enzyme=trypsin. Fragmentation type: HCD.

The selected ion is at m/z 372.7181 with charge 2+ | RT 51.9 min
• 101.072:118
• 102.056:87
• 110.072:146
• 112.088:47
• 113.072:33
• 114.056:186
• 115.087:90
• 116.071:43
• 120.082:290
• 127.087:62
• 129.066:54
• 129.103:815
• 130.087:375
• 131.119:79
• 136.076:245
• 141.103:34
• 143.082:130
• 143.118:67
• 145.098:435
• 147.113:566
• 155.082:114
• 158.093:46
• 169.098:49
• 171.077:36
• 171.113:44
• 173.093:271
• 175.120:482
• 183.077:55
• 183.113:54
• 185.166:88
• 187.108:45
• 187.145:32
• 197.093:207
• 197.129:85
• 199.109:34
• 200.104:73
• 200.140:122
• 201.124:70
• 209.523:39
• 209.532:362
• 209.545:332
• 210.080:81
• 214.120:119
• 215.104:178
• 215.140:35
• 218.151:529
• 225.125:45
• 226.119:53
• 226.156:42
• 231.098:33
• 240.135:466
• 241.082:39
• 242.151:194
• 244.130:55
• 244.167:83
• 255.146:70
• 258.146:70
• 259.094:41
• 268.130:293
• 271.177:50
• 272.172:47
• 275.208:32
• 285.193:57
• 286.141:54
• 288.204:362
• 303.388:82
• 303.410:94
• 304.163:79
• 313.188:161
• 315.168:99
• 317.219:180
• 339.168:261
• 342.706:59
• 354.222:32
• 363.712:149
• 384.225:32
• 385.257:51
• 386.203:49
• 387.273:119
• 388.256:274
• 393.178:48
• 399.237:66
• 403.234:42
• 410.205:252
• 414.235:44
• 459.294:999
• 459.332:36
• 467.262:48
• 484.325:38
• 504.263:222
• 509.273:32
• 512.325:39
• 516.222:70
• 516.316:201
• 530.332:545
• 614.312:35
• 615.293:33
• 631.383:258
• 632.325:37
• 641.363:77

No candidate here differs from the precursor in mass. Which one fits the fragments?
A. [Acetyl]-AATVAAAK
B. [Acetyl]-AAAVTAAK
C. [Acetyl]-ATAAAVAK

C, sequence [Acetyl]-ATAAAVAK.

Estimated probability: 0.99
Assigned peaks: 114.056 -> b1, 129.103 -> y1-H2O, 130.087 -> y1-NH3, 147.113 -> y1, 187.108 -> a2, 197.093 -> b2-H2O, 200.140 -> y2-H2O, 201.124 -> y2-NH3, 214.120 -> int(AAA), 215.104 -> b2, 218.151 -> y2, 226.119 -> int(TAA-H2O), 242.151 -> int(AAV), 244.130 -> int(TAA), 258.146 -> a3, 268.130 -> b3-H2O, 286.141 -> b3, 313.188 -> int(AAAV), 315.168 -> int(TAAA), 317.219 -> y3, 339.168 -> b4-H2O, 363.712 -> p-H2O++, 388.256 -> y4, 410.205 -> b5-H2O, 459.294 -> y5, 509.273 -> b6-H2O, 530.332 -> y6, 631.383 -> y7